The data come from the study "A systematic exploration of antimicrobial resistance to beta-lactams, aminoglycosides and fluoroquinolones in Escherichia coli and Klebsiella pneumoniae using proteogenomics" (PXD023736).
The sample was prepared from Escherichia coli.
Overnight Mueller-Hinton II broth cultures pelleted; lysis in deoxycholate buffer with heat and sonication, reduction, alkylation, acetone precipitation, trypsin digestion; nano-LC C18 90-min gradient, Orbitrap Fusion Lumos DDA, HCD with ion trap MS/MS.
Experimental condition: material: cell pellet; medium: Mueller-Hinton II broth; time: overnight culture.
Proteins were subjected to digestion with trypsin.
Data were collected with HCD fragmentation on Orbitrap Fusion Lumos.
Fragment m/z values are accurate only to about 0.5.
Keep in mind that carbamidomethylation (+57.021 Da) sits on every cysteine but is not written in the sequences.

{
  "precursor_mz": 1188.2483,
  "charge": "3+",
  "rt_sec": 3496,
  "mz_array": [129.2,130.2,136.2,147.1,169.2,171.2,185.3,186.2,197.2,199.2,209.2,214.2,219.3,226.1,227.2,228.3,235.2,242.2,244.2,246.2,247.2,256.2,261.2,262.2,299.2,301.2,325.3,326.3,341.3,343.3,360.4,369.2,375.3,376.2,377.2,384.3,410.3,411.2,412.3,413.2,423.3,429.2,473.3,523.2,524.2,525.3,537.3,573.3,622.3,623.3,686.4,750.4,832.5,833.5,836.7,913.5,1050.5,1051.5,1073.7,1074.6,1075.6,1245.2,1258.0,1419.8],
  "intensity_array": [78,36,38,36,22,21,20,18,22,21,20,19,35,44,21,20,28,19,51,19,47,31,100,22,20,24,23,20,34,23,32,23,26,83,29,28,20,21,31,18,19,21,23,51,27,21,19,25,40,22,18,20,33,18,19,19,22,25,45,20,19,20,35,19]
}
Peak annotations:
m/z 129.2: y1-H2O
m/z 136.2: Y immonium
m/z 147.1: y1
m/z 244.2: y2-NH3
m/z 247.2: b2
m/z 261.2: y2
m/z 343.3: y3-NH3
m/z 360.4: y3
m/z 376.2: b3
m/z 377.2: b3 13C
m/z 473.3: y4
m/z 523.2: b4
m/z 622.3: b5
m/z 750.4: b6
m/z 913.5: b7
m/z 1050.5: b8
Interpretation: DMEFVQYHPTGLPGSGILMTEGCRGEGGILVNK
Probability: 90%
Mods: only the fixed ones | Chemical formula: C154H244N42O49S3 | Monoisotopic mass: 3561.7054 Da | Precursor mass error: +4.9 ppm | Share of listed intensity explained: 38% | Bond coverage: 11 of 32 | Source protein: Fumarate reductase flavoprotein subunit (frdA, P00363) | Location: 226-258 | Measured neutral mass: 3561.723 Da | Residues whose order the peaks leave open: D1-M2, P9-I29